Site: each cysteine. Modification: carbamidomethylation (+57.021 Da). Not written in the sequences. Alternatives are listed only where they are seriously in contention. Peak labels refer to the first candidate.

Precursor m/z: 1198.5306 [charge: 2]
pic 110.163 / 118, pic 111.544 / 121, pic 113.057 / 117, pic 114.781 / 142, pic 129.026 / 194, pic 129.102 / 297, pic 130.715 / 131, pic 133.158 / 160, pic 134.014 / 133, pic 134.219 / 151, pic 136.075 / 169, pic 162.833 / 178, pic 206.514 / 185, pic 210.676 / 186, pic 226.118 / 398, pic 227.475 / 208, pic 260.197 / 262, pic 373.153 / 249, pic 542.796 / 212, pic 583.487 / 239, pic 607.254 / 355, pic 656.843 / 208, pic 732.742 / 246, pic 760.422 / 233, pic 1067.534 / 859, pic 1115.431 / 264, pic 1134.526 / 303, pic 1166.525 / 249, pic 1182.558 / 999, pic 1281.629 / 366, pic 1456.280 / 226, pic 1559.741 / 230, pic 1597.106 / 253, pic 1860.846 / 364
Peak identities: y2 +IK (260.197); y6 (760.422); y9 +GSY (1067.534); y10 +N(deam) (1182.558); y11 +V (1281.629); y16 (1860.846); b5 (607.254); b9 (1115.431); y1-H2O (129.102); precursor-CH4SO^2+ (1166.525); int PQ (226.118); int PQM(ox) (373.153); imm(Y) (136.075)
Candidate sequences:
1) YPQM(ox)ATEYDVN(deam)GSYENEKIK (85%)
2) YP(ox)QMATEYDVN(deam)GSYENEKIK (5%)
Molecular formula: C104H154N24O39S
Calculated monoisotopic mass: 2395.0526 Da
Matched intensity: 56%
Backbone bonds with an ion: 7 of 19
Neutral mass: 2395.047 Da
Stretches of unproven order: Y1-M4, T6-D9, G12-Y14, E15-K18, I19-K20

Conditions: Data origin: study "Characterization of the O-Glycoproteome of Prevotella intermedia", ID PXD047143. This one is from Prevotella intermedia ATCC 25611 = DSM 20706. Recorded for this sample: strain: ATCC 25611. Peptides were generated by digestion with trypsin. Instrument for these spectra: Orbitrap Fusion Lumos.